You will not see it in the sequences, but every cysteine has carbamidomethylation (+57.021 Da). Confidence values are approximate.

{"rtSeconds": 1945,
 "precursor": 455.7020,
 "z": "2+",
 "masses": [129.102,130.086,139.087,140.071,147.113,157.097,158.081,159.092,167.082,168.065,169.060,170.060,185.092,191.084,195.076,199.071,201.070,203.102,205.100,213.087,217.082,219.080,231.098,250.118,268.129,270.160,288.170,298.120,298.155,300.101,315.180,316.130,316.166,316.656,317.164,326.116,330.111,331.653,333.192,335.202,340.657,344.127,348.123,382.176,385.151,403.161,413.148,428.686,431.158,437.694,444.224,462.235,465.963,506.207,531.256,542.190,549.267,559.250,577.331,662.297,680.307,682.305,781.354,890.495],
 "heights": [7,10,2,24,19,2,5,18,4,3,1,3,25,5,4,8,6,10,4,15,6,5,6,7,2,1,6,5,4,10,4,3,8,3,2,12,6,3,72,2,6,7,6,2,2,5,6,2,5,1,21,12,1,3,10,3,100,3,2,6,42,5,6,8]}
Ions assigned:
147.113	y(1) +K
333.192	y(2) +W
462.235	y(3) +E
549.267	y(4) +S
680.307	y(5) +M
340.657	y(5)²⁺
781.354	y(6) +T
231.098	b(2) +ET
129.102	y(1)-H2O
130.086	y(1)-NH3
315.180	y(2)-H2O
316.166	y(2)-NH3
444.224	y(3)-H2O
531.256	y(4)-H2O
662.297	y(5)-H2O
331.653	y(5)-H2O²⁺
382.176	y(6)-H2O²⁺
213.087	b(2)-H2O
344.127	b(3)-H2O
431.158	b(4)-H2O
203.102	a(2)
191.084	internal MS-CO
199.071	internal SE-H2O
201.070	internal MS-H2O
217.082	internal SE
219.080	internal MS
298.120	internal EW-H2O
316.130	internal EW
330.111	internal MSE-H2O
348.123	internal MSE
385.151	internal SEW-H2O
403.161	internal SEW
159.092	Imm-W
Likeliest peptide: ETMSEWK (99%)
Modified residues: none | Theoretical neutral mass: 909.3902 Da | Mass error: -0.8 ppm | Protein: PABIR family member 1 (PABIR3, Q6P4D5) | Residues: 92-98 | Observed mass: 909.389 Da

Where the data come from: Derived from Homo sapiens. The digesting enzyme was trypsin. Fragmentation type: HCD.